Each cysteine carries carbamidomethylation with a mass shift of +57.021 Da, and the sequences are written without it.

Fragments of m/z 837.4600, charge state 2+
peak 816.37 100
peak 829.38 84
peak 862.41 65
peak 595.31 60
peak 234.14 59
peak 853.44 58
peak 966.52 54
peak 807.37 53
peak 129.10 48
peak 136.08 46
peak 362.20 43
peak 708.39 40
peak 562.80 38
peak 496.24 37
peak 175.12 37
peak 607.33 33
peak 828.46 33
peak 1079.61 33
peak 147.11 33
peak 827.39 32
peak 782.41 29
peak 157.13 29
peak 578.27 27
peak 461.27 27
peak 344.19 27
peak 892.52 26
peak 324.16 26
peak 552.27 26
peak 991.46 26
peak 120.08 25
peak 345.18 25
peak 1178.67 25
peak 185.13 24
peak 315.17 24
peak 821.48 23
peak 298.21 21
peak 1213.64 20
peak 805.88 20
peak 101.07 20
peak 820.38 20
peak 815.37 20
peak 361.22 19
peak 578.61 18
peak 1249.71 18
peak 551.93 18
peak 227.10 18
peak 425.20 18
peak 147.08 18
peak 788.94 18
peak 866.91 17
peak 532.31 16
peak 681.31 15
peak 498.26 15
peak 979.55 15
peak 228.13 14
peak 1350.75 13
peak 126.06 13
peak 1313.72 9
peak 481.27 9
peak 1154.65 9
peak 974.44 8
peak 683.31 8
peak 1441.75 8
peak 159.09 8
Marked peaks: immonium Q (101.07), y1-H2O (129.10), immonium Y (136.08), y1 (147.11), int(LA-CO) (157.13), int(LA) (185.13), int(PE) (227.10), int(VQ) (228.13), y2 (234.14), int(LLA) (298.21), int(VQS) (315.17), b3 (324.16), y3-H2O (344.19), y3-NH3 (345.18), y3 (362.20), b4 (425.20), y4 (461.27), b5 (496.24), int(PETAV) (498.26), y5 (532.31), b6 (595.31), b7 (708.39), y7 (782.41), y15^2 (788.94), b8 (821.48), precursor-H2O^2 (828.46), y8 (853.44), b9 (892.52), y9 (966.52), b10 (979.55), y10 (1079.61), y11 (1178.67), b12 (1213.64), y12 (1249.71), y13 (1350.75)
Top candidate: PPETAVLLASYAVQSK (confidence 99%)
Elemental formula: C76H124N18O24
Monoisotopic mass: 1672.9036 Da
Share of listed intensity explained: 57%
Protein: Moesin (MSN, P26038)
Neutral mass: 1672.905 Da
Residues whose order the peaks leave open: P2-E3

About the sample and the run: Organism(s): Homo sapiens. Sample details: strain: K562; material: cytoplasmic fraction; extract: total protein; method: nanoLC-MS/MS Q Exactive Plus, data-dependent. Fragmentation = HCD.